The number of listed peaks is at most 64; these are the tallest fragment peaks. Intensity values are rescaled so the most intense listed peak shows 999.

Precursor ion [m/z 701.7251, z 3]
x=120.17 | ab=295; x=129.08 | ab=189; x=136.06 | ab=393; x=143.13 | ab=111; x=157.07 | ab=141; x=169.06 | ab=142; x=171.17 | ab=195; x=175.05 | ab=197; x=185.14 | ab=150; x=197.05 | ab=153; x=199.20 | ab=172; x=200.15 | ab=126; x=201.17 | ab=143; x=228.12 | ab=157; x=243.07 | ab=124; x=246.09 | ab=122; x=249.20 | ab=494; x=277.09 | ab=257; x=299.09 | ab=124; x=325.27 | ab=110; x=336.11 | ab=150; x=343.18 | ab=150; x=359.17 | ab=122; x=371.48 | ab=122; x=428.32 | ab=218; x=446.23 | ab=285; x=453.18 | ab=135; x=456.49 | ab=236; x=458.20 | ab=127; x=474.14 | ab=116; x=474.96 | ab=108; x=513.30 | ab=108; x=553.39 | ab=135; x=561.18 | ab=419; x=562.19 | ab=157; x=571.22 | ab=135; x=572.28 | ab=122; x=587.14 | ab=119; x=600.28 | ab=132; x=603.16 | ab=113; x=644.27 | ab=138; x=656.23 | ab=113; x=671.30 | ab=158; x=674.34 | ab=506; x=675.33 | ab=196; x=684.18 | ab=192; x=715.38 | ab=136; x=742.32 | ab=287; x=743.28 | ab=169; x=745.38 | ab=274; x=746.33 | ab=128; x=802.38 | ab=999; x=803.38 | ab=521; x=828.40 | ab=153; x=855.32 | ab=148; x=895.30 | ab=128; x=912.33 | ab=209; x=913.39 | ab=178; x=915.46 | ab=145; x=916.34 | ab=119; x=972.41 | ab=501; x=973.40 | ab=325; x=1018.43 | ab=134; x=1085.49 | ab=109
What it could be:
* LYPVGAQFAALGLGAIDSLAR - confident, 99%
Molecular formula: C97H155N25O27 | Calculated monoisotopic mass: 2102.1524 Da | Error: +0.5 ppm | Explained intensity: 55%
Marked peaks:
x=120.17 | ab=295 | id=Imm-F; x=129.08 | ab=189 | id=?; x=136.06 | ab=393 | id=Imm-Y; x=143.13 | ab=111 | id=?; x=157.07 | ab=141 | id=y1-H2O+; x=169.06 | ab=142 | id=?; x=171.17 | ab=195 | id=?; x=175.05 | ab=197 | id=y1+; x=185.14 | ab=150 | id=?; x=197.05 | ab=153 | id=?; x=199.20 | ab=172 | id=?; x=200.15 | ab=126 | id=?; x=201.17 | ab=143 | id=?; x=228.12 | ab=157 | id=y2-H2O+; x=243.07 | ab=124 | id=?; x=246.09 | ab=122 | id=y2+; x=249.20 | ab=494 | id=a2+; x=277.09 | ab=257 | id=b2+; x=299.09 | ab=124 | id=?; x=325.27 | ab=110 | id=?; x=336.11 | ab=150 | id=?; x=343.18 | ab=150 | id=?; x=359.17 | ab=122 | id=y3+; x=371.48 | ab=122 | id=?; x=428.32 | ab=218 | id=?; x=446.23 | ab=285 | id=y4+; x=453.18 | ab=135 | id=?; x=456.49 | ab=236 | id=?; x=458.20 | ab=127 | id=y9++; x=474.14 | ab=116 | id=?; x=474.96 | ab=108 | id=?; x=513.30 | ab=108 | id=?; x=553.39 | ab=135 | id=?; x=561.18 | ab=419 | id=y5+; x=562.19 | ab=157 | id=y5+ isotope; x=571.22 | ab=135 | id=?; x=572.28 | ab=122 | id=?; x=587.14 | ab=119 | id=?; x=600.28 | ab=132 | id=?; x=603.16 | ab=113 | id=?; x=644.27 | ab=138 | id=?; x=656.23 | ab=113 | id=?; x=671.30 | ab=158 | id=?; x=674.34 | ab=506 | id=y6+; x=675.33 | ab=196 | id=y6+ isotope; x=684.18 | ab=192 | id=?; x=715.38 | ab=136 | id=b15++; x=742.32 | ab=287 | id=?; x=743.28 | ab=169 | id=?; x=745.38 | ab=274 | id=y7+; x=746.33 | ab=128 | id=y7+ isotope; x=802.38 | ab=999 | id=y8+; x=803.38 | ab=521 | id=y8+ isotope; x=828.40 | ab=153 | id=?; x=855.32 | ab=148 | id=?; x=895.30 | ab=128 | id=?; x=912.33 | ab=209 | id=?; x=913.39 | ab=178 | id=?; x=915.46 | ab=145 | id=y9+; x=916.34 | ab=119 | id=?; x=972.41 | ab=501 | id=y10+; x=973.40 | ab=325 | id=y10+ isotope; x=1018.43 | ab=134 | id=b10+; x=1085.49 | ab=109 | id=y11+

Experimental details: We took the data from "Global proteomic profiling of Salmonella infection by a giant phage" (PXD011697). Sample source (organism): Salmonella phage SPN3US. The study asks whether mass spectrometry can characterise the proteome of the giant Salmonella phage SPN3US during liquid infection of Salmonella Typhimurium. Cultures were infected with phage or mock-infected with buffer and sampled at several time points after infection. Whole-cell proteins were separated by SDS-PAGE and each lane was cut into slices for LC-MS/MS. Conditions of this sample: material: cells; medium: M9CA medium with glucose. Digested with trypsin. For these measurements the instrument was Orbitrap Fusion Lumos. Fragment tolerance: 0.5 m/z.